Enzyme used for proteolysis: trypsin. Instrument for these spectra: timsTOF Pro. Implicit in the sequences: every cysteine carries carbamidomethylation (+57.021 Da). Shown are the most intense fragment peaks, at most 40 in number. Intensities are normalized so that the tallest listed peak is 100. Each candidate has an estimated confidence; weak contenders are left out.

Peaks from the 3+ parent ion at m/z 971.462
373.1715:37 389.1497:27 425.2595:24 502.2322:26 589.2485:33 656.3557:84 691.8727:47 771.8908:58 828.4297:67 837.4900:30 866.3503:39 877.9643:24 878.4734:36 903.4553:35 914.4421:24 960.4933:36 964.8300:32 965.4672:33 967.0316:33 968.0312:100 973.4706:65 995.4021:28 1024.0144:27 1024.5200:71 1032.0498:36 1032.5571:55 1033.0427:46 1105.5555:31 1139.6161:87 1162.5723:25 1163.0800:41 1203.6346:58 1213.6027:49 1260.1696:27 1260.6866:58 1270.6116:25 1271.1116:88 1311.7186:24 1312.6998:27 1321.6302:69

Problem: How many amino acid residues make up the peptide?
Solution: It contains 25 residues.

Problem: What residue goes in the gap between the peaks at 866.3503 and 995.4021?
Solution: Between the peaks lies a gap of 129.0518, matching glutamate (E), for which the residue mass is 129.0426.

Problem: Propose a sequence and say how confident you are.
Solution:
1) GDVTDTNYEYVLCAPDVYADILHLR [confident]

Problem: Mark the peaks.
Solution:
b4 373.1715
y3 425.2595
b6 589.2485
y11(2+) 656.3557
y12(2+) 691.8727
y13(2+) 771.8908
y14(2+) 828.4297
y7 837.4900
b8 866.3503
y15(2+) 877.9643
y15(2+) M+1 878.4734
precursor-H2O(3+) 965.4672
b9 995.4021
y17(2+) 1024.0144
y18(2+) 1105.5555
y19(2+) 1162.5723
y19(2+) M+1 1163.0800
y21(2+) 1270.6116
y11 1311.7186

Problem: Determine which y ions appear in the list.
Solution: y3, y7, y11, y12, y13, y14, y15, y17, y18, y19 and y21.